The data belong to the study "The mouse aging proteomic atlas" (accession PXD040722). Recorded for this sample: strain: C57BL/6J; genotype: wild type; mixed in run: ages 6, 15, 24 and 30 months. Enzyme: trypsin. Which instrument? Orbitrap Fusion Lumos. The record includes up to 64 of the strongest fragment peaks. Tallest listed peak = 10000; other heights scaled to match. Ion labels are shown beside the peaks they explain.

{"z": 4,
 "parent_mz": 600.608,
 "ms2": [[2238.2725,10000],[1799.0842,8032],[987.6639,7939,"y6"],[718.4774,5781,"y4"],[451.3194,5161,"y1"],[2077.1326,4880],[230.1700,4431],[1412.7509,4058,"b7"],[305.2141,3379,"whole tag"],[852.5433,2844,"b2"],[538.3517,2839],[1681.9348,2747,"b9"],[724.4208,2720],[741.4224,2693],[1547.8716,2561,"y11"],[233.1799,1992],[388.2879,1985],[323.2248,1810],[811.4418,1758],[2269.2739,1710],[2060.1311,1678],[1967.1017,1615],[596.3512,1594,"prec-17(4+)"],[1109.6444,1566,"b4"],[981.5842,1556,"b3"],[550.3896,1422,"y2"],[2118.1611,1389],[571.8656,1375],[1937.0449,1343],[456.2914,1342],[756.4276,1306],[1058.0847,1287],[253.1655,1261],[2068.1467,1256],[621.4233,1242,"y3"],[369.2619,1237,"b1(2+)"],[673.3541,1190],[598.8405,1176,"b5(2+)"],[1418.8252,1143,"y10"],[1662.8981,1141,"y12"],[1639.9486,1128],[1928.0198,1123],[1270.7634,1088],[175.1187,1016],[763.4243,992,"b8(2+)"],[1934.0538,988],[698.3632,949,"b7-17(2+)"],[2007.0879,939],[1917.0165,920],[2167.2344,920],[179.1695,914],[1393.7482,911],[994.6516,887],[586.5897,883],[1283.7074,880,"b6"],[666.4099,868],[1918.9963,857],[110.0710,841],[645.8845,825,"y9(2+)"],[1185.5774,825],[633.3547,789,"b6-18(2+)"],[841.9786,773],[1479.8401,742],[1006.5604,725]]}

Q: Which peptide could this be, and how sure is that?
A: {"[+304.2071]-K[+304.2071]DEQSSELRPAVK[+304.2071]": "near certain"}

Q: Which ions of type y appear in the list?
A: y1, y2, y3, y4, y6, y9, y10, y11 and y12.

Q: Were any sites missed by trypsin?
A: 1, C-terminal to K1.

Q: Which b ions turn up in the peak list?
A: b1, b2, b3, b4, b5, b6, b7, b8 and b9.

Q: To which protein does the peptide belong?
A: Myelin protein P0 (Mpz, A0A5F8MPM4), residues 279 to 291.